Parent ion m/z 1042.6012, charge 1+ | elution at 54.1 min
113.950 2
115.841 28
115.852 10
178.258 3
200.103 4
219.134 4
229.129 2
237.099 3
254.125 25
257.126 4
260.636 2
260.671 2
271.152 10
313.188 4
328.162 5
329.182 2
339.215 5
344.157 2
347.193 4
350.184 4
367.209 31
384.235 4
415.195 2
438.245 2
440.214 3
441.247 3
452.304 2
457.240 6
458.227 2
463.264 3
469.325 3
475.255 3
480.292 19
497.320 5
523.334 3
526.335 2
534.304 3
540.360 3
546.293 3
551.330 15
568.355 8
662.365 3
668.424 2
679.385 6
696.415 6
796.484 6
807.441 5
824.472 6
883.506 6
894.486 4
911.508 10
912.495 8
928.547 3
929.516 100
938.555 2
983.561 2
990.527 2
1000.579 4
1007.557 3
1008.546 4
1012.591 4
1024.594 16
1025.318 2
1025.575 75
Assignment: NRLLAQQSL
Reliability: 99%
Not ruled out: none
Modifications: none | Calculated monoisotopic mass: 1041.5931 Da | Bond coverage: 8 of 8 | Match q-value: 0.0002 | Source protein: DNA-binding protein SATB1 (SATB1, Q01826) | Taxon: Homo sapiens | Residues the ladder does not order: none
What each peak is: y2+ (219.134) | y3+ (347.193) | y4+ (475.255) | y5+ (546.293) | y8+ (928.547) | b2+ (271.152) | b3+ (384.235) | b4+ (497.320) | b5+ (568.355) | b6+ (696.415) | b7+ (824.472) | b8+ (911.508) | y3-H2O+ (329.182) | y4-H2O+ (457.240) | y4-NH3+ (458.227) | b4-NH3+ (480.292) | b5-NH3+ (551.330) | b6-NH3+ (679.385) | b7-NH3+ (807.441) | b8-NH3+ (894.486) | a4+ (469.325) | a5+ (540.360) | a6+ (668.424) | a7+ (796.484) | a8+ (883.506) | prec-H2O+ (1024.594) | prec-NH3+ (1025.575) | AQ internal (200.103) | QQ-CO internal (229.129) | QQ internal (257.126) | LAQ internal (313.188) | AQQ internal (328.162) | QQS internal (344.157) | AQQS internal (415.195) | LAQQ internal (441.247)

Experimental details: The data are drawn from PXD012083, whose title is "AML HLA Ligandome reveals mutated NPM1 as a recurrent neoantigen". Sample: Homo sapiens. Recorded for this sample: clinical group: acute myeloid leukemia; extract: HLA-bound peptides (immunoprecipitation). Protease treatment was omitted before the peptides were measured. These are HCD spectra.